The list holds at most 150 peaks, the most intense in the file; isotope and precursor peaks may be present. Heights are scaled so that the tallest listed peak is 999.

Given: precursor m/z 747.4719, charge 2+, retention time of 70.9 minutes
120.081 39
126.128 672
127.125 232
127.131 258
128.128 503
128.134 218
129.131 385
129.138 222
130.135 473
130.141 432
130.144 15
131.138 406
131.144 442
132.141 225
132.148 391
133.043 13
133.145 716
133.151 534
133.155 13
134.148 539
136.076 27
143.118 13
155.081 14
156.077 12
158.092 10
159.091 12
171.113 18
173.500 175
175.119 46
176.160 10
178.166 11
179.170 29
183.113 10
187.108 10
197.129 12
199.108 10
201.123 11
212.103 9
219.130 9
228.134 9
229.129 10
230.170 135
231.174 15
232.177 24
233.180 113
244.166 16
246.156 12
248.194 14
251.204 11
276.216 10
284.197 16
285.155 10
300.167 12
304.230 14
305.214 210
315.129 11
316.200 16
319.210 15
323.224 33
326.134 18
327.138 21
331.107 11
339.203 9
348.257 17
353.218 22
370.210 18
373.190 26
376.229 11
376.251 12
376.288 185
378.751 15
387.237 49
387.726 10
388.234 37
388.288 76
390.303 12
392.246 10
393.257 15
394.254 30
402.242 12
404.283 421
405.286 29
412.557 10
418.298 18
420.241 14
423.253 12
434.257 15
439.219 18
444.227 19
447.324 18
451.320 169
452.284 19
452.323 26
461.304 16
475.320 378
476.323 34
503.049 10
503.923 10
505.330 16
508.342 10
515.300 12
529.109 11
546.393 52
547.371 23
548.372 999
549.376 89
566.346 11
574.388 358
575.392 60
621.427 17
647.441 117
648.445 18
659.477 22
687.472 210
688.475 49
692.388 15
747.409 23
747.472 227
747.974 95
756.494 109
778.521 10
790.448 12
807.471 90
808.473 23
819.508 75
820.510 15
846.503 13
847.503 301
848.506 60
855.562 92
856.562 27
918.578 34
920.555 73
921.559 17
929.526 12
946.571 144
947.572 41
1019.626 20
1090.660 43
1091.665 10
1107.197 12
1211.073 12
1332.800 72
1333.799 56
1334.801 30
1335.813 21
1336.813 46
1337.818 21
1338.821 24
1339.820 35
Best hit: (+304.21)-VAVLC(+57.02)VPK(+304.21) (confidence 99%)
Mods: a TMTpro tag on the N-terminus, carbamidomethylation on C5 and a TMTpro tag on K8
Elemental formula: C56[13C]14H122N12[15N]4O16S
Precursor mass error: -0.3 ppm
Matched intensity: 84%
Bonds covered: 7 of 7
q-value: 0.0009
Protein: FAST kinase domain-containing protein 2, mitochondrial (Fastkd2, Q5M7V7)
Position in protein: 607-614
Precursor neutral mass: 1492.929 Da
Interpreted peaks:
m/z 126.128: tag reporter
m/z 127.125: tag reporter
m/z 127.131: tag reporter
m/z 128.128: tag reporter
m/z 128.134: tag reporter
m/z 129.131: tag reporter
m/z 129.138: tag reporter
m/z 130.135: tag reporter
m/z 130.141: tag reporter
m/z 130.144: tag reporter
m/z 131.138: tag reporter
m/z 131.144: tag reporter
m/z 132.141: tag reporter
m/z 132.148: tag reporter
m/z 133.043: C(cam) immonium
m/z 133.145: tag reporter
m/z 133.151: tag reporter
m/z 133.155: tag reporter
m/z 134.148: tag reporter
m/z 143.118: internal AV-CO
m/z 171.113: internal AV
m/z 197.129: internal VP
m/z 284.197: internal AVL
m/z 305.214: tag ion
m/z 373.190: internal VLC(+57.02)
m/z 376.288: a1
m/z 404.283: b1
m/z 405.286: b1 M+1
m/z 444.227: internal AVLC(+57.02)
m/z 447.324: a2
m/z 451.320: y1
m/z 452.323: y1 M+1
m/z 475.320: b2
m/z 476.323: b2 M+1
m/z 546.393: a3
m/z 548.372: y2
m/z 549.376: y2 M+1
m/z 574.388: b3
m/z 575.392: b3 M+1
m/z 647.441: y3
m/z 648.445: y3 M+1
m/z 659.477: a4
m/z 687.472: b4
m/z 688.475: b4 M+1
m/z 747.472: precursor^2
m/z 747.974: precursor^2 M+1
m/z 790.448: y4-NH3
m/z 807.471: y4
m/z 808.473: y4 M+1
m/z 819.508: a5
m/z 820.510: a5 M+1
m/z 847.503: b5
m/z 848.506: b5 M+1
m/z 918.578: a6
m/z 920.555: y5
m/z 921.559: y5 M+1
m/z 946.571: b6
m/z 947.572: b6 M+1
m/z 1019.626: y6
m/z 1090.660: y7
m/z 1091.665: y7 M+1

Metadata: In terms of species, the sample is from Rattus norvegicus. Conditions of this sample: material: whole brain. The sample was digested using trypsin. Peptides were fragmented with HCD and the spectra were recorded on Orbitrap Fusion.